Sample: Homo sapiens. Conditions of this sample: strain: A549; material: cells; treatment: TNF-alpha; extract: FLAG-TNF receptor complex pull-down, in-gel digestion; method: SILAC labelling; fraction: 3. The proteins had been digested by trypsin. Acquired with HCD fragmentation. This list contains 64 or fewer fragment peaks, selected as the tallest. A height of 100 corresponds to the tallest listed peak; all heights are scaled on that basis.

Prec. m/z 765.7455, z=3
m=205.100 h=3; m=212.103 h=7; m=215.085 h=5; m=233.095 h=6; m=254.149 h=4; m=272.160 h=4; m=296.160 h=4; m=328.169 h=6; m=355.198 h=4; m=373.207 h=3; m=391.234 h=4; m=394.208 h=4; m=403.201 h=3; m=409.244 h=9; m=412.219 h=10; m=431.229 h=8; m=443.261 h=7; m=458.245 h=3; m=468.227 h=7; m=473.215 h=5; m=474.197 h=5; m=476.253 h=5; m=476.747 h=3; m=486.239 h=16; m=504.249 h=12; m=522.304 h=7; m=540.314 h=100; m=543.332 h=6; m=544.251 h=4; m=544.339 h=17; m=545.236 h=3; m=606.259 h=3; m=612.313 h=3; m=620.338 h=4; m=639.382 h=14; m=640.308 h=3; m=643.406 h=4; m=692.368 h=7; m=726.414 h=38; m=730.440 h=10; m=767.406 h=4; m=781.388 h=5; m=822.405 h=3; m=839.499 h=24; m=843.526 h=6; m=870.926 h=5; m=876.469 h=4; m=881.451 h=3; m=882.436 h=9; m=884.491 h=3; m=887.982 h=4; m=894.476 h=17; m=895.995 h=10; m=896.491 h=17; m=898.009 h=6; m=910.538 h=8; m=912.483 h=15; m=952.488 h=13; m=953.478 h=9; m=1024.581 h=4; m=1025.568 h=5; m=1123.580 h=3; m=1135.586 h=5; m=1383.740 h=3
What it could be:
1. MTLGTPPTLPNFN(deam)ALSVPPAGAK (confidence 0.55)
2. MTLGTPPTLPN(deam)FNALSVPPAGAK (confidence 0.20)
3. MTLGTPPTLPNFNALSVPPAGAK via the M+1 peak (confidence 0.15)
Protein's organism: Homo sapiens
Assigned peaks, taking the likeliest candidate: a2 205.100, internal-PN 212.103, b2-H2O 215.085, b2 233.095, internal-TLG-H2O 254.149, internal-TLG 272.160, internal-TPP 296.160, b3-H2O 328.169, y8-NH3 2+ 355.198, internal-TLGT 373.207, internal-PPAGA 394.208, b4 403.201, internal-PPTL 409.244, y5 443.261, internal-PNFN(deam) 474.197, a5 476.253, b5-H2O 486.239, b5 504.249, y6 540.314, internal-PNFN(deam)A 545.236, internal-PPTLPN 620.338, y7 639.382, y14 2+ 692.368, y8 726.414, b8-H2O 781.388, y9 839.499, a9 884.491, b9-H2O 894.476, y18 2+ 896.491, y10 910.538, b9 912.483, y11 1025.568, b11 1123.580, y14 1383.740